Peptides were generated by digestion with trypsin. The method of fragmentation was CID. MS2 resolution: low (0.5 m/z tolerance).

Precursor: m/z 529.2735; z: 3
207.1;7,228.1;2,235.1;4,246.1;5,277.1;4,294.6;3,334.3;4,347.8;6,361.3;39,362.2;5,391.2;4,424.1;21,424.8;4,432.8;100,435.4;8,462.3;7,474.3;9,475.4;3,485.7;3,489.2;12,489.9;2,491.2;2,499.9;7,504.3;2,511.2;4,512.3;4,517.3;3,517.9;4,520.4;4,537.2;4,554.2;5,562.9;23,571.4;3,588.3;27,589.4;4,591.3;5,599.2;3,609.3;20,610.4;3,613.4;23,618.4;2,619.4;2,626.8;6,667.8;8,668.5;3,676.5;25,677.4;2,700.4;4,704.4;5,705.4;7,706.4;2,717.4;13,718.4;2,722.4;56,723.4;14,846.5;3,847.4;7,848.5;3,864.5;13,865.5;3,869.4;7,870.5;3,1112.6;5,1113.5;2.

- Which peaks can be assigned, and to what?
  207.1 = a2, 228.1 = y2-H2O, 235.1 = b2, 246.1 = y2, 334.3 = b3, 361.3 = y3, 362.2 = y3 isotope, 424.1 = y7-NH3++ or y7-H2O++, 432.8 = y7++, 435.4 = b7++, 462.3 = b4, 474.3 = y4, 475.4 = y4 isotope, 489.2 = y8++, 499.9 = b8++, 562.9 = y9++, 588.3 = y5, 589.4 = y5 isotope, 591.3 = b5-H2O, 609.3 = b5, 610.4 = b5 isotope, 613.4 = b10++, 626.8 = y10++, 676.5 = y11++, 700.4 = y6-NH3, 704.4 = b6-H2O, 705.4 = b6-NH3, 717.4 = y6, 718.4 = y6 isotope, 722.4 = b6, 723.4 = b6 isotope, 847.4 = y7-NH3, 848.5 = y7-NH3 isotope, 864.5 = y7, 865.5 = y7 isotope, 869.4 = b7, 870.5 = b7 isotope, 1112.6 = b9, 1113.5 = b9 isotope

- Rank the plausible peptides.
    SFVQFIFENLDAR - 99%

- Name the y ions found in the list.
  y2, y3, y4, y5, y6, y7, y8, y9, y10 and y11.

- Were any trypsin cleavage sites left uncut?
  No site was missed.

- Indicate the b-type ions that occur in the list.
  b2, b3, b4, b5, b6, b7, b8, b9 and b10.